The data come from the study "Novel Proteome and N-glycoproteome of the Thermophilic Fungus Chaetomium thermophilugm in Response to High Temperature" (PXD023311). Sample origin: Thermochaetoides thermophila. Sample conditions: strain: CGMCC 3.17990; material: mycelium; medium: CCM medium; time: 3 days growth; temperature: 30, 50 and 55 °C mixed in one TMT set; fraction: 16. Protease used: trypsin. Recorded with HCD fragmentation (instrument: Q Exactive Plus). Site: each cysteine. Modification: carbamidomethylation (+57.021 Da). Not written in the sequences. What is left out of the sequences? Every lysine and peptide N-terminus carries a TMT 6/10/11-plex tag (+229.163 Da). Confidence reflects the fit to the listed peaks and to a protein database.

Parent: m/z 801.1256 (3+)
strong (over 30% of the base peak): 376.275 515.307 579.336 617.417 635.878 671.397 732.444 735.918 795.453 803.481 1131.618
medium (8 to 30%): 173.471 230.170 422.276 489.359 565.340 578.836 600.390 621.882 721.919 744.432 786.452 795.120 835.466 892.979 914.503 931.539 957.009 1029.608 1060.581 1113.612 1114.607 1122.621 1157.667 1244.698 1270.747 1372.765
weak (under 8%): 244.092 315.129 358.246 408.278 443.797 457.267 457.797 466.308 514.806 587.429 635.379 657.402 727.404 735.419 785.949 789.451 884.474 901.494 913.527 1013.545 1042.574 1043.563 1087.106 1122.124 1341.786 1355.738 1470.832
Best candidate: KQQADQLAEQADQLK (near certain, 99%)
Mods: only the fixed ones
Formula: C95[13C]12H180N25[15N]3O33
Cleavages seen: 14 of 14
Source protein: Histidine--tRNA ligase, mitochondrial (CTHT_0057790, G0SCM8)
Position in protein: 490-504
Organism: Chaetomium thermophilum
Measured neutral mass: 2400.355 Da
Peaks accounted for: 515.307 is b(5)++ | 579.336 is b(6)++ | 635.878 is b(7)++ | 735.918 is b(9)++ | 671.397 is b(8)++ | 803.481 is y(5)+ | 732.444 is y(4)+ | 376.275 is y(1)+ | 617.417 is y(3)+ | 795.453 is precursor-NH3+++ | 1131.618 is y(8)+ | 1060.581 is y(7)+ | 489.359 is y(2)+ | 931.539 is y(6)+ | 892.979 is b(12)++ | 835.466 is b(11)++ | 230.170 is whole tag | 1029.608 is b(5)+ | 795.120 is precursor-H2O+++ | 600.390 is y(3)-NH3+ | 1114.607 is y(8)-H2O+ iso1 | 422.276 is b(3)++ | 1372.765 is y(10)+ | 1157.667 is b(6)+ | 957.009 is b(13)++ | 1270.747 is b(7)+ | 1244.698 is y(9)+ | 786.452 is y(5)-NH3+ | 1113.612 is y(8)-H2O+ | 1341.786 is b(8)+ | 1355.738 is y(10)-NH3+ | 1470.832 is b(9)+ | 457.797 is b(4)++ | 1013.545 is b(14)++ | 727.404 is b(9)-NH3++ | 1043.563 is y(7)-NH3+ | 315.129 is int(QAD) | 587.429 is b(1)+ | 884.474 is b(12)-NH3++ | 1042.574 is y(7)-H2O+ | 913.527 is y(6)-H2O+ | 358.246 is b(2)++ | 244.092 is int(DQ) | 457.267 is y(6)-H2O++